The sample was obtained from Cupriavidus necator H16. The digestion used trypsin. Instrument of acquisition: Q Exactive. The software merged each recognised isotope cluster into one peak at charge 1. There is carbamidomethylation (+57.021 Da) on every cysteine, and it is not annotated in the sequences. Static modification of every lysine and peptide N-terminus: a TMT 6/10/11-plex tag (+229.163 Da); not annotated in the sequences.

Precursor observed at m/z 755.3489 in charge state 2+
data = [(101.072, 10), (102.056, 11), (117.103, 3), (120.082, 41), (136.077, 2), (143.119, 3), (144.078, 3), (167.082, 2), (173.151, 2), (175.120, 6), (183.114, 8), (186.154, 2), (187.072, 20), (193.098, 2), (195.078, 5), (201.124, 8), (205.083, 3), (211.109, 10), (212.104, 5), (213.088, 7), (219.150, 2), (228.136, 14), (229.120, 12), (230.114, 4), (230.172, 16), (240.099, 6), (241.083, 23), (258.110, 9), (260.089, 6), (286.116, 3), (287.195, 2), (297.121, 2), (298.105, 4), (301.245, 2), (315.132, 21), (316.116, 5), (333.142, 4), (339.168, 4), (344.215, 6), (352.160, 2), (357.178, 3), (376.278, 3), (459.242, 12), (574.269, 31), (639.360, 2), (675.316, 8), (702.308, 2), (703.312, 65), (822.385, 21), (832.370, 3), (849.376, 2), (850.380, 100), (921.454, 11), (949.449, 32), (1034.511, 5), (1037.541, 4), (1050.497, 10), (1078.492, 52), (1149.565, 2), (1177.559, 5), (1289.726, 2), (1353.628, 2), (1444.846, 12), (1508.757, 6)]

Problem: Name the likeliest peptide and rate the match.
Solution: GGDDEFVEVQEG
Probability: 0.99
Also possible: -

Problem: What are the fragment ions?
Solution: Imm-Q 101.072, Imm-E 102.056, Imm-F 120.082, y2-H2O 187.072, internal VE-CO 201.124, y2 205.083, internal VE-H2O 211.109, internal VQ 228.136, internal VE 229.120, internal QE-CO 230.114, whole tag 230.172, internal QE-H2O 240.099, internal QE 258.110, b1 287.195, y3-H2O 315.132, y3-NH3 316.116, y3 333.142, internal EVQ-H2O 339.168, b2 344.215, internal EVQ 357.178, b3 459.242, b4 574.269, a5 675.316, b5 703.312, a6 822.385, b6-H2O 832.370, b6 850.380, a7 921.454, b7 949.449, a8 1050.497, b8 1078.492, a9 1149.565, b9 1177.559

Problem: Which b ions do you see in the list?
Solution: b1, b2, b3, b4, b5, b6, b7, b8 and b9.

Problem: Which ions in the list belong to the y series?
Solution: y2 and y3.

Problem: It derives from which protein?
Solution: Small ribosomal subunit protein uS2 (rpsB, Q0KA16), residues 237 to 248.